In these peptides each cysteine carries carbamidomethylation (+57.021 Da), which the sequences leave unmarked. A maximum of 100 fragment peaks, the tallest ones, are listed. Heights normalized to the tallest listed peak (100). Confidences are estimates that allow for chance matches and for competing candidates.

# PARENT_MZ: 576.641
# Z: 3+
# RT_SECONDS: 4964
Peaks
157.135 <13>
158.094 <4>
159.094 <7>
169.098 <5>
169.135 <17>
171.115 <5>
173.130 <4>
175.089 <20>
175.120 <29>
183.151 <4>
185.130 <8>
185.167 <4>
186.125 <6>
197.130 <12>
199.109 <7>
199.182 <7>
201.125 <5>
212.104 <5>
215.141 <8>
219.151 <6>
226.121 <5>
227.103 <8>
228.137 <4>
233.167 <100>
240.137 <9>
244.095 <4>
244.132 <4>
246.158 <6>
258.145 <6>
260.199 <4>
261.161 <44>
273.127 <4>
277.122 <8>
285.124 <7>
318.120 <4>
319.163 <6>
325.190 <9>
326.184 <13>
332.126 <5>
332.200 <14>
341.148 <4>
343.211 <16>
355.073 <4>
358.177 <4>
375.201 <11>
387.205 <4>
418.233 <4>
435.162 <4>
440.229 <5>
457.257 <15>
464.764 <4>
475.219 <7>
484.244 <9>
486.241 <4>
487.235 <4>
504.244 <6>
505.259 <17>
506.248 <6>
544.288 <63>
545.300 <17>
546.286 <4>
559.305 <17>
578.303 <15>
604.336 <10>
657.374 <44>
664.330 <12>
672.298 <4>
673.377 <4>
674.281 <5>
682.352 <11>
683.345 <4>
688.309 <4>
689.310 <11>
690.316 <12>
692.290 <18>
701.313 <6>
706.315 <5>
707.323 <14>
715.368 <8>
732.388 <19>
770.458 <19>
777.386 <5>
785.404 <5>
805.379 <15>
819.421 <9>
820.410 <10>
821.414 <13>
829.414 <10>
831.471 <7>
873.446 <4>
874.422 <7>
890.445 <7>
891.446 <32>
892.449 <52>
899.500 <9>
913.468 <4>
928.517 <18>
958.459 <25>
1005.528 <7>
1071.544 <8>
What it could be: {"KEPEPTFEILSNPAR": "confident, 99%"}
Calculated monoisotopic mass: 1726.8890 Da
Explained intensity: 28%
Bonds covered: 11 of 14
Measured neutral mass: 1726.901 Da
Fragment assignments:
175.120,y1
246.158,y2
343.211,y3
457.257,y4
544.288,y5
657.374,y6
770.458,y7
899.500,y8
258.145,b2
484.244,b4
682.352,b6
829.414,b7
958.459,b8
1071.544,b9
158.094,y1-NH3
326.184,y3-NH3
440.229,y4-NH3
240.137,b2-H2O
169.098,b3-H2O^2
664.330,b6-H2O
475.219,internal EPTF

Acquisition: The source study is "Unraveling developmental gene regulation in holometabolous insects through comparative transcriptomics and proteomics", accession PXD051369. The material is from Bombyx mori. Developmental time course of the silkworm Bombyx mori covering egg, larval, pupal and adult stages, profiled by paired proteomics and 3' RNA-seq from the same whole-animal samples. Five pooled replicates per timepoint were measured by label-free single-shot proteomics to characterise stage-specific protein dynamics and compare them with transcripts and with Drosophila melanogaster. Experimental condition: material: whole animal; time: egg, freshly laid (white); stage: egg. The proteins were cleaved with trypsin. Instrument: Orbitrap Exploris 480; fragmentation: HCD.